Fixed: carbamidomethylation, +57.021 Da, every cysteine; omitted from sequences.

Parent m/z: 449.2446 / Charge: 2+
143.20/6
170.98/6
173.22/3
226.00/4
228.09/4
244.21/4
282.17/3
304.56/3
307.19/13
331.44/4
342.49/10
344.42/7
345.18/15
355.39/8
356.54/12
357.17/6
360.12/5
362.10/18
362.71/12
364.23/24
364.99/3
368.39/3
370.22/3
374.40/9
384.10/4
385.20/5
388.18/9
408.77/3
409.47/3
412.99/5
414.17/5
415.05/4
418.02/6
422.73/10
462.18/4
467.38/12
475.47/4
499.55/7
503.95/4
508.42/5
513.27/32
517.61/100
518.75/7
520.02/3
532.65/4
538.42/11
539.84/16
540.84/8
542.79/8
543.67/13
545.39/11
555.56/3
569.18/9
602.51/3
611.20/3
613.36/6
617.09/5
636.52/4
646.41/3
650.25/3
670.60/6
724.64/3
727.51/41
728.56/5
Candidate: GLGGPQGSPK, firm, 99%
Molecular formula: C38H64N12O13
Calculated mass: 896.4716 Da
Error: +3.4 ppm
Share of listed intensity explained: 21%
Bonds covered: 5 of 9
Source protein: IQ motif and Sec7 domain ArfGEF 1 (IQSEC1, A0AAA9TXB2)
Precursor neutral mass: 896.475 Da
Stretches of unproven order: G1-L2, P5-Q6, G7-S8, P9-K10
Fragment annotation: 143.20 [a2], 170.98 [b2], 228.09 [b3], 244.21 [y2], 307.19 [y6++], 364.23 [b5-H2O or y8++], 370.22 [y4-H2O], 388.18 [y4], 613.36 [y6], 727.51 [y8], 728.56 [y8 iso1]

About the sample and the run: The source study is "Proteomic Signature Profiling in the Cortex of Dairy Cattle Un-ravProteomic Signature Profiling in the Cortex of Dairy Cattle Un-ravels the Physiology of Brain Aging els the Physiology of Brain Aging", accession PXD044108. Sample species: Bos taurus. Sample details: material: brain cortex; health: healthy; treatment: aged (16-24 years). The peptides result from digestion with trypsin. The peptide ions were fragmented by CID; the mass spectrometer was LTQ Orbitrap. Fragment tolerance: 0.5 m/z.